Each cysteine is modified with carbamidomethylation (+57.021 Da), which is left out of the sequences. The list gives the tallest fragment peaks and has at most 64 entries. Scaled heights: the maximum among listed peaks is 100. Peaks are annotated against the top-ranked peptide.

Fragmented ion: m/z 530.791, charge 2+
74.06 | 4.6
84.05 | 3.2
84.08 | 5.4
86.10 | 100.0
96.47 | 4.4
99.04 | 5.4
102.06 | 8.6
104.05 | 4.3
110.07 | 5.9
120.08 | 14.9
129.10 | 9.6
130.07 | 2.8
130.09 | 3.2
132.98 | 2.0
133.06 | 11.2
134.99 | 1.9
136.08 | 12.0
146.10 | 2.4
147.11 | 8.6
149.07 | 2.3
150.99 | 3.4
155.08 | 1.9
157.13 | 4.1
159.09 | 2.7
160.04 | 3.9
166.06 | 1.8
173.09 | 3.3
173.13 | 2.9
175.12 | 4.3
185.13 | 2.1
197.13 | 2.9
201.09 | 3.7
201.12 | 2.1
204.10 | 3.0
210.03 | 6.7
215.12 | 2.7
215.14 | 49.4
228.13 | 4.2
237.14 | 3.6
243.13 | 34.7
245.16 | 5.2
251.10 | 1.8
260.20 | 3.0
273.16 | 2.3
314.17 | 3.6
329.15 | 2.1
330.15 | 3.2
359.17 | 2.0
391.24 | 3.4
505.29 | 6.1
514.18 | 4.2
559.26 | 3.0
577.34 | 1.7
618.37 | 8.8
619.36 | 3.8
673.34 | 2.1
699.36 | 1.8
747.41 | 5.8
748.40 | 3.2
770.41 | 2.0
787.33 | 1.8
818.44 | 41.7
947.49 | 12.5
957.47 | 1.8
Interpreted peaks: 147.11 [y1] | 260.20 [y2] | 391.24 [y3] | 618.37 [y5] | 747.41 [y6] | 818.44 [y7] | 947.49 [y8] | 243.13 [b2] | 314.17 [b3] | 129.10 [y1-18] | 130.09 [y1-17] | 215.14 [a2] | 173.09 [int(EA-28)] | 201.09 [int(EA)] | 228.13 [int(IN)] | 84.05 [E-18 immonium] | 84.08 [K-17 immonium] | 86.10 [L/I immonium] | 102.06 [E immonium] | 104.05 [M immonium]
Candidate sequences:
#1 LEAEINMLK (0.99)
PTMs: none | Chemical formula: C46H81N11O15S | Backbone bonds with an ion: 7 of 8 | Protein: Ifa-1 (WBGene00093410, A0A2A6D1W1) | Residues: 1163-1171

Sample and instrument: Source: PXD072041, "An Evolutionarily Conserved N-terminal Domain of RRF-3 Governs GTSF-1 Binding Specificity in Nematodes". Species in the dataset: Caenorhabditis briggsae and Pristionchus pacificus. Sample details: material: whole animals (gravid adults); genotype: wild type; treatment: IgG control (rabbit IgG); time: adult; extract: immunoprecipitation. Digested with trypsin. Instrument = Q Exactive Plus; fragmentation = HCD.